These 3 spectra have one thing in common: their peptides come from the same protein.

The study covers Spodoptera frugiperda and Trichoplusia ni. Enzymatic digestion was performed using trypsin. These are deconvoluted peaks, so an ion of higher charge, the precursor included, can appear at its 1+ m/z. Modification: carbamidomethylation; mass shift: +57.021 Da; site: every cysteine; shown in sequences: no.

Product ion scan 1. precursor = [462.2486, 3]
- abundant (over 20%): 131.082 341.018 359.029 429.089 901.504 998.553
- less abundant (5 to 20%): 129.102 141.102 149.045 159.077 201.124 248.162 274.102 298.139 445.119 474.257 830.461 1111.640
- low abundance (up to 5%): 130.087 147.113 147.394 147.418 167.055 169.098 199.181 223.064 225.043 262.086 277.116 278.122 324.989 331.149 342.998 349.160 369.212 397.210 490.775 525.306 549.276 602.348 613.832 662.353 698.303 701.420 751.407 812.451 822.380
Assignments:
147.113	y1
248.162	y2
474.257	y4
602.348	y5
701.420	y6
830.461	y7
901.504	y8
998.553	y9
1111.640	y10
613.832	y11++
159.077	b2
274.102	b3
129.102	y1-H2O
130.087	y1-NH3
812.451	y7-H2O
490.775	y9-H2O++
131.082	a2
141.102	internal PA-CO
169.098	internal PA
298.139	internal PAE
397.210	internal ADLP
525.306	internal PAEVK
Rank 1: SADLPAEVKPETK, probability 0.99

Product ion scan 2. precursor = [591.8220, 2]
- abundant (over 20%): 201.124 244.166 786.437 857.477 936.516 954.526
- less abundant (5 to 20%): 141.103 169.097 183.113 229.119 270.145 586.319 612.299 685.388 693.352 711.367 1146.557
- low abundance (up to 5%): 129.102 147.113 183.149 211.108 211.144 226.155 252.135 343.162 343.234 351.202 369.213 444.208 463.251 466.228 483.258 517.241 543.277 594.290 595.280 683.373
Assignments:
147.113	y1
244.166	y2
343.234	y3
586.319	y5
685.388	y6
786.437	y7
857.477	y8
954.526	y9
229.119	b2
711.367	b7
129.102	y1-H2O
226.155	y2-H2O
936.516	y9-H2O
211.108	b2-H2O
693.352	b7-H2O
201.124	a2
683.373	a7
141.103	internal PA-CO
169.097	internal PA
252.135	internal PAT-H2O
270.145	internal PAT
343.162	internal VNE
369.213	internal VPAT
444.208	internal TVNE
483.258	internal PATVN
612.299	internal PATVNE
Rank 1: EVPATVNEVPK, probability 0.99

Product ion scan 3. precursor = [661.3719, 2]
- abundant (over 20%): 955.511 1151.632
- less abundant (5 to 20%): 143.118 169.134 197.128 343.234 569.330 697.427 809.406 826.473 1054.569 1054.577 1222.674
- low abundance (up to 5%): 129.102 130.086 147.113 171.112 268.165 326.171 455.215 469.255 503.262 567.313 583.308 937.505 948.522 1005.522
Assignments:
147.113	y1
343.234	y3
569.330	y5
697.427	y6
826.473	y7
955.511	y8
1054.577	y9
1151.632	y10
1222.674	y11
171.112	b2
268.165	b3
129.102	y1-H2O
130.086	y1-NH3
937.505	y8-H2O
469.255	y8-H2O++
567.313	y10-H2O++
143.118	a2
169.134	internal PV-CO
197.128	internal PV
326.171	internal PVE
455.215	internal PVEE
583.308	internal PVEEK
Rank 1: VAPVEEKPEPVK, probability 0.99

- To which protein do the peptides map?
  Neurofilament heavy polypeptide-like (LOC113499990, A0A7E5W7G3, Trichoplusia ni).

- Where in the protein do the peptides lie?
  SADLPAEVKPETK (93-105), EVPATVNEVPK (129-139), VAPVEEKPEPVK (307-318).

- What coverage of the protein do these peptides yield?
  36 of 438 amino acid residues (8%).